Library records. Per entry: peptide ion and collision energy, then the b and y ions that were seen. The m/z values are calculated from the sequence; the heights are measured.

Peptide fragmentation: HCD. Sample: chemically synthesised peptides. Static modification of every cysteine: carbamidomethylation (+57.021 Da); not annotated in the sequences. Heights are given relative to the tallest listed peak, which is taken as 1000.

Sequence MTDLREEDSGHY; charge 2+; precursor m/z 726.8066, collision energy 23
182.081  28 (y1)
319.140  112 (y2)
376.162  35 (y3)
463.194  349 (y4)
553.249  420 (y9++)
578.221  32 (y5)
610.763  50 (y10++)
617.308  23 (b5)
636.270  1000 (b11++)
661.286  28 (y11++)
707.263  28 (y6)
875.393  56 (b7)
990.420  474 (b8)
1077.452  36 (b9)
1134.473  273 (b10)
1220.518  27 (y10)

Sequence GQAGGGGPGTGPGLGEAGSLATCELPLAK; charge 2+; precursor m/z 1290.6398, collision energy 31
147.113  27 (y1)
186.087  30 (b2)
218.150  140 (y2)
257.124  19 (b3)
314.146  7 (b4)
331.234  25 (y3)
371.167  12 (b5)
428.287  1000 (y4)
485.210  51 (b7)
541.371  159 (y5)
639.284  45 (b9)
670.413  53 (y6)
740.332  120 (b10)
797.354  76 (b11)
830.444  108 (y7)
892.467  78 (y18++)
920.977  51 (y19++)
931.492  166 (y8)
951.428  23 (b13)
971.501  13 (y20++)
1002.529  155 (y9)
1048.538  366 (y22++)
1064.512  84 (b14)
1077.049  127 (y23++)
1105.560  42 (y24++)
1115.613  56 (y10)
1121.533  16 (b15)
1134.070  27 (y25++)
1162.581  54 (y26++)
1198.100  48 (y27++)
1202.645  55 (y11)
1250.576  43 (b16)
1259.666  187 (y12)
1321.613  43 (b17)
1330.703  153 (y13)
1378.635  19 (b18)
1459.746  48 (y14)
1465.667  20 (b19)
1516.768  269 (y15)
1578.751  27 (b20)
1629.852  32 (y16)
1649.788  22 (b21)
1686.873  28 (y17)
1783.926  125 (y18)
1840.947  137 (y19)
1941.995  16 (y20)
1999.016  9 (y21)

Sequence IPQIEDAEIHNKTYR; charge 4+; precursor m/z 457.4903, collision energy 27
175.119  82 (y1)
211.144  65 (b2)
220.119  47 (y3++)
273.480  30 (y6+++)
284.166  13 (y4++)
311.175  86 (y7+++)
338.182  83 (y2)
339.203  335 (b3)
341.188  55 (y5++)
354.189  20 (y8+++)
377.868  177 (y9+++)
409.717  511 (y6++)
416.211  85 (y10+++)
439.230  97 (y3)
452.287  292 (b4)
459.225  18 (y11+++)
466.259  693 (y7++)
496.920  33 (y12+++)
497.260  21 (b13+++)
530.780  592 (y8++)
539.606  21 (y13+++)
566.299  607 (y9++)
571.957  1000 (y14+++)
581.329  78 (b5)
623.812  750 (y10++)
681.368  198 (y5)
688.334  273 (y11++)
696.356  253 (b6)
744.876  262 (y12++)
745.386  185 (b13++)
767.393  57 (b7)
808.905  62 (y13++)
818.427  84 (y6)
896.436  38 (b8)
931.511  26 (y7)
1060.553  13 (y8)

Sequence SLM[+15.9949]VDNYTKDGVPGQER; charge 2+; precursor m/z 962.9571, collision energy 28
175.119  75 (y1)
586.294  1000 (y5)
682.334  123 (y12++)
739.847  104 (y13++)
742.384  436 (y7)
857.411  265 (y8)
862.899  297 (y15++)
985.506  99 (y9)
1086.554  83 (y10)
1183.530  84 (b10)
1339.620  295 (b12)
1363.660  101 (y12)

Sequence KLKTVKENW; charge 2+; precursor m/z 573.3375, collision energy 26
242.186  513 (b2)
319.140  273 (y2)
452.748  364 (y7++)
471.293  342 (b8++)
509.290  372 (y8++)
776.394  709 (y6)
827.535  348 (b7)
904.489  1000 (y7)
941.578  364 (b8)
1017.573  877 (y8)

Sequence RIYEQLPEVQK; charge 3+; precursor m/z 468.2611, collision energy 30
147.113  120 (y1)
270.192  75 (b2)
275.171  114 (y2)
281.653  42 (b4++)
300.671  290 (y5++)
345.682  31 (b5++)
374.240  173 (y3)
433.256  212 (b3)
503.282  95 (y4)
562.298  472 (b4)
600.335  982 (y5)
690.357  1000 (b5)
713.419  69 (y6)
803.441  105 (b6)

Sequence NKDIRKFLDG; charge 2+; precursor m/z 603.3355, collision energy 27
191.066  62 (y2)
243.145  155 (b2)
304.150  85 (y3)
358.172  208 (b3)
424.753  67 (y7++)
451.764  117 (b7++)
471.256  56 (b4)
482.267  52 (y8++)
508.306  649 (b8++)
546.314  224 (y9++)
565.819  1000 (b9++)
579.314  60 (y5)
627.357  34 (b5)
735.415  101 (y6)
755.452  99 (b6)
848.499  301 (y7)
902.521  88 (b7)
963.526  634 (y8)

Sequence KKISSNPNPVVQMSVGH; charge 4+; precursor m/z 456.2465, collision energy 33
129.102  334 (b2++)
156.077  1000 (y1)
200.103  44 (y4++)
213.098  384 (y2)
257.197  12 (b2)
265.623  8 (y5++)
290.500  19 (b8+++)
312.167  100 (y3)
329.652  6 (y6++)
329.698  16 (b6++)
370.281  15 (b3)
378.224  71 (b7++)
399.199  218 (y4)
435.246  445 (b8++)
475.262  57 (b13+++)
483.772  166 (b9++)
530.239  168 (y5)
533.306  75 (b10++)
582.840  29 (b11++)
658.298  38 (y6)
755.441  22 (b7)
757.366  53 (y7)
869.484  74 (b8)

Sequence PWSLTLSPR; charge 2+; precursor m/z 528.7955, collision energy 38
175.119  101 (y1)
272.172  87 (y2)
284.139  248 (b2)
359.204  84 (y3)
371.171  96 (b3)
472.288  98 (y4)
573.336  248 (y5)
686.420  182 (y6)
698.387  8 (b6)
773.452  1000 (y7)
959.531  403 (y8)

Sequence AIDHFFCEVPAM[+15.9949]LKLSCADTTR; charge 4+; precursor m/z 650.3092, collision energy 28
175.119  19 (y1)
185.128  47 (b2)
377.214  29 (y3)
446.195  31 (b7++)
492.241  16 (y4)
493.915  443 (y13+++)
510.716  117 (b8++)
560.250  19 (b9++)
563.278  24 (y5)
582.806  14 (y10++)
584.283  25 (b5)
656.323  44 (y11++)
691.842  65 (y12++)
723.309  12 (y6)
731.351  99 (b6)
740.368  1000 (y13++)
789.903  44 (y14++)
810.341  52 (y7)
854.424  44 (y15++)
891.382  48 (b7)
923.425  62 (y8)
1020.424  281 (b8)
1051.520  22 (y9)
1119.493  96 (b9)

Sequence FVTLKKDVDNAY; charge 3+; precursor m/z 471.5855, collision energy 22
182.081  1000 (y1)
247.144  356 (b2)
253.118  91 (y2)
348.192  89 (b3)
367.161  5 (y3)
416.750  6 (b7++)
461.276  15 (b4)
476.740  6 (y8++)
523.798  71 (b9++)
533.282  10 (y9++)
580.819  186 (b10++)
583.806  433 (y10++)
589.371  6 (b5)
616.338  613 (b11++)
633.340  81 (y11++)
824.378  6 (y7)
832.493  5 (b7)
931.561  10 (b8)
1046.588  9 (b9)